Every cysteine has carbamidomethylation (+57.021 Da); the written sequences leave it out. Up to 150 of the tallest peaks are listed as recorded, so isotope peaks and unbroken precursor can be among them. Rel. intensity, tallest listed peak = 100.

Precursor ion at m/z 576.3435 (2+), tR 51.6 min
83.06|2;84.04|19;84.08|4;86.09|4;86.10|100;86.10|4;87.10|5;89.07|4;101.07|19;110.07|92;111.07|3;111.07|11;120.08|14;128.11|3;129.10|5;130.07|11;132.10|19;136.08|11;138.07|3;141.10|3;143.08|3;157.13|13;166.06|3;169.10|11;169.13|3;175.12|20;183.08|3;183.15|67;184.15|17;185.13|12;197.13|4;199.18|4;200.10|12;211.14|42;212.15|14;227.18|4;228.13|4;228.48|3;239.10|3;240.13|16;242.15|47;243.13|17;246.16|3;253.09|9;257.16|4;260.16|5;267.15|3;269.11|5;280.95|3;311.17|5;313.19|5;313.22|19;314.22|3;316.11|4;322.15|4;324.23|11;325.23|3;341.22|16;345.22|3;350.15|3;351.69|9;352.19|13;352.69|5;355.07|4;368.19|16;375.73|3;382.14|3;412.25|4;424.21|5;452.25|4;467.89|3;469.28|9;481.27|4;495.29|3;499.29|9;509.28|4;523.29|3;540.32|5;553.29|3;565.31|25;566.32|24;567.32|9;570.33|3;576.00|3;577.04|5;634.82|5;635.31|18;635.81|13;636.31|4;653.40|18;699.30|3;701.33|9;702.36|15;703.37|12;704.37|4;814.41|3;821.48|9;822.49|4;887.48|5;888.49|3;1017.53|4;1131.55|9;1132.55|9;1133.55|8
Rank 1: IAGVLQAPAAQL
Reliability: very likely
Other contenders: nothing close
Mods: none
Formula: C52H90N14O15
Precursor mass error: +1.2 ppm
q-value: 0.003
From protein: Large ribosomal subunit protein uL10 (rplJ, B8GZW1)
Residues: 148-159
Protein's organism: Caulobacter vibrioides
Peptide ends: one end was not made by the enzyme
Residues the ladder does not order: I1-A2, L5-Q6, P8-A9
Assigned peaks: Q-NH3 immonium = 84.04; L/I immonium = 86.10; L/I immonium iso1 = 87.10; Q immonium = 101.07; y1 = 132.10; a2 = 157.13; b2 = 185.13; int(AGV) = 228.13; int(APA) = 240.13; b3 = 242.15; y2-NH3 = 243.13; y2 = 260.16; int(APAA) = 311.17; y3-H2O = 313.19; a4 = 313.22; a4 iso1 = 314.22; b4 = 341.22; int(QAPA) = 368.19; int(VLQA) = 412.25; y5 = 499.29; y6-NH3 = 553.29; y6 = 570.33; b7 = 653.40; b9 = 821.48; b9 iso1 = 822.49

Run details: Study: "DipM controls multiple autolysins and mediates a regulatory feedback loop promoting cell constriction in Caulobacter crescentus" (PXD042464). Source species: Caulobacter vibrioides. Formaldehyde-crosslinked cells grown in M2G with xylose were lysed (French press, Triton X-100), anti-FLAG magnetic bead pull-down, on-bead trypsin digestion, C18 cleanup, LC-MS/MS on Q Exactive Plus. Experimental condition: strain: NA1000 derivative; material: cells; extract: anti-FLAG co-immunoprecipitation after formaldehyde crosslinking. Digestion was done with trypsin. Fragmentation: HCD; instrument: Q Exactive Plus.